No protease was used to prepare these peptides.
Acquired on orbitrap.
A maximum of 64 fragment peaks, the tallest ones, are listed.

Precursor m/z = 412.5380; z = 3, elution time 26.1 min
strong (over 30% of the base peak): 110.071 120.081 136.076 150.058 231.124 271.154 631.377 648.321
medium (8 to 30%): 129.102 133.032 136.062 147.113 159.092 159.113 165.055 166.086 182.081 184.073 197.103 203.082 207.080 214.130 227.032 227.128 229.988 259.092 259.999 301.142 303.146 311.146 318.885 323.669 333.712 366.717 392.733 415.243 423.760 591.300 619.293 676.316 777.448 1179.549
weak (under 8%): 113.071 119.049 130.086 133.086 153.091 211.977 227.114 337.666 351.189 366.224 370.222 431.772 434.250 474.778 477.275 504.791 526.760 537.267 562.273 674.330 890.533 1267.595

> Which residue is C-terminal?
That is phenylalanine (F).

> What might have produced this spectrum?
GRHWHMKHF
Est. probability: 99%
Alternatives: nothing close

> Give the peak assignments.
y1+ = 166.086, y2+ = 303.146, b2+ = 214.130, b3+ = 351.189, b4+ = 537.267, b5+ = 674.330, b5++ = 337.666, b2-NH3+ = 197.103, b8-H2O++ = 526.760, immonium H = 110.071, immonium F = 120.081, immonium W = 159.092

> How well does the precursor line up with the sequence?
The calculated m/z is 412.5383, so the error is -0.7 ppm.